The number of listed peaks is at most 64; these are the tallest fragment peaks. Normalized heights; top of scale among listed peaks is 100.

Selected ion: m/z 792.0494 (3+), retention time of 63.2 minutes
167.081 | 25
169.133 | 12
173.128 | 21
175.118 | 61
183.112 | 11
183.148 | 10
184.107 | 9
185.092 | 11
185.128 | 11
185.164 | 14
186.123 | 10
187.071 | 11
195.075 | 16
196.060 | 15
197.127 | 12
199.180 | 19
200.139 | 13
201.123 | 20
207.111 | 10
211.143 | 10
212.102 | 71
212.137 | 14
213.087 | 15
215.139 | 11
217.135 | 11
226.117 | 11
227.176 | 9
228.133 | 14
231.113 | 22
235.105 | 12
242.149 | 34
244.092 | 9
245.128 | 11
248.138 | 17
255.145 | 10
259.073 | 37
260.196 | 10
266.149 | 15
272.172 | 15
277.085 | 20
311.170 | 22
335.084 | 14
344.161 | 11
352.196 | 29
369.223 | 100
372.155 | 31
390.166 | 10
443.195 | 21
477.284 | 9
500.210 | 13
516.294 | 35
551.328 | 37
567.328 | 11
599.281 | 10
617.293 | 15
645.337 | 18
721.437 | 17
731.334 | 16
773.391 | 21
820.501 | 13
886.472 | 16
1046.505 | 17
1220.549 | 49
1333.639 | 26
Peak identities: -
Candidate sequences: not identified
Observed mass: 2373.126 Da

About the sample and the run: Digestion of the proteins employed trypsin. Precursor fragmentation: HCD.